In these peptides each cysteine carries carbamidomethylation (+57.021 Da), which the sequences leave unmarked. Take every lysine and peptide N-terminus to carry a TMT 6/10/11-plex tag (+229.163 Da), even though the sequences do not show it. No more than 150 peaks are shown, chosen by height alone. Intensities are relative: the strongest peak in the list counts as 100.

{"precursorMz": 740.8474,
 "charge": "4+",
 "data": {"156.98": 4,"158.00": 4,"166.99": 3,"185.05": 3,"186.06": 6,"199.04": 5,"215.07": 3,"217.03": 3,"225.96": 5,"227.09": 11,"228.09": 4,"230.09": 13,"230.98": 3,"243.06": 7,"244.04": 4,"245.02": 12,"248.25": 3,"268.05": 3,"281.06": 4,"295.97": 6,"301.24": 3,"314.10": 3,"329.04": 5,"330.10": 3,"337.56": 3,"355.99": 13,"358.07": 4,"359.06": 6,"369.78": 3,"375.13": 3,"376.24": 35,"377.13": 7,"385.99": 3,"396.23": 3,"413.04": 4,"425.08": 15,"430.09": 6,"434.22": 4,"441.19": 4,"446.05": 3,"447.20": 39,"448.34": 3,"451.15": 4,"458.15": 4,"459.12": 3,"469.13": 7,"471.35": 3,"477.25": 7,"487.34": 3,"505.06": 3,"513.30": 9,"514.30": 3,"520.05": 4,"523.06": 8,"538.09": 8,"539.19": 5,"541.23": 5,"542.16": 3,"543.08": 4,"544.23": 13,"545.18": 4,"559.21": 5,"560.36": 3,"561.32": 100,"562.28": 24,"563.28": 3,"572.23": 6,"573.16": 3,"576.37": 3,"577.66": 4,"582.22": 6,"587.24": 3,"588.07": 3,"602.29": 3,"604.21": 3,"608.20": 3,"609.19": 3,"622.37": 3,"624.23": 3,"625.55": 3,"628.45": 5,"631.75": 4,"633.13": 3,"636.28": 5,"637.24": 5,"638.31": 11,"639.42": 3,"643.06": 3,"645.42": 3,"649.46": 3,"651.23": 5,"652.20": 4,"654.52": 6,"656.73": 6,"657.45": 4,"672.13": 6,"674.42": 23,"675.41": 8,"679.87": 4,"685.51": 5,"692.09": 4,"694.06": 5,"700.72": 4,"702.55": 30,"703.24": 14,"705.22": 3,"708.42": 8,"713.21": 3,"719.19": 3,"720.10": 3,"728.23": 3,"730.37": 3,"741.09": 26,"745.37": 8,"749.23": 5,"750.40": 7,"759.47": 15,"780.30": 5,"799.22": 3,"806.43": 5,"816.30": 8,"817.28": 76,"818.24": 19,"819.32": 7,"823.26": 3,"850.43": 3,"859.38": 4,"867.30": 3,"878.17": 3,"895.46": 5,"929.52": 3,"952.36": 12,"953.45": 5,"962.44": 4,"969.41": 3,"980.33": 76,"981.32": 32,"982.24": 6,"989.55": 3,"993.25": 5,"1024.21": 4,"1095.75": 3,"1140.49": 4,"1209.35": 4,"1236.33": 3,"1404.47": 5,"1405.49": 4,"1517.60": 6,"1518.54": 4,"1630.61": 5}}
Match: VEEDDYPS(+79.97)EELLEDENAINAK [very high, 99%]
Modified residues: phosphorylation on S8; Elemental formula: C118[13C]8H197N26[15N]2O51P; Cleavages seen: 9 of 20; Source protein: Transport and Golgi organization protein 1 homolog (MIA3, Q5JRA6); Position in protein: 720-740
Matched peaks: 230.09: b2 2+; 301.24: a1; 376.24: y1; 377.13: y1 13C; 447.20: y2; 448.34: y2 13C; 458.15: b2; 544.23: y3-NH3; 545.18: y3-NH3 13C; 561.32: y3; 562.28: y3 13C; 587.24: b3; 638.31: b9-H3PO4 2+; 674.42: y4; 675.41: y4 13C; 703.24: b10-H3PO4 2+; 745.37: y5; 759.47: b11-H3PO4 2+; 817.28: b5; 818.24: b5 13C; 952.36: a6; 980.33: b6; 981.32: b6 13C; 1517.60: b11-H3PO4; 1518.54: b11-H3PO4 13C

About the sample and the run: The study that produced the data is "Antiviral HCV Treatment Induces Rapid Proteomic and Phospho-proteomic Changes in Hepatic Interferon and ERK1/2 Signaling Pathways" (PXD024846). Taxon: Homo sapiens. Sample conditions: material: liver biopsy; clinical group: chronic hepatitis C virus infection; treatment: before and after direct-acting antiviral therapy mixed in TMT plex. MS used: Orbitrap Fusion. Low-resolution MS/MS; allow 0.5 m/z on fragment masses.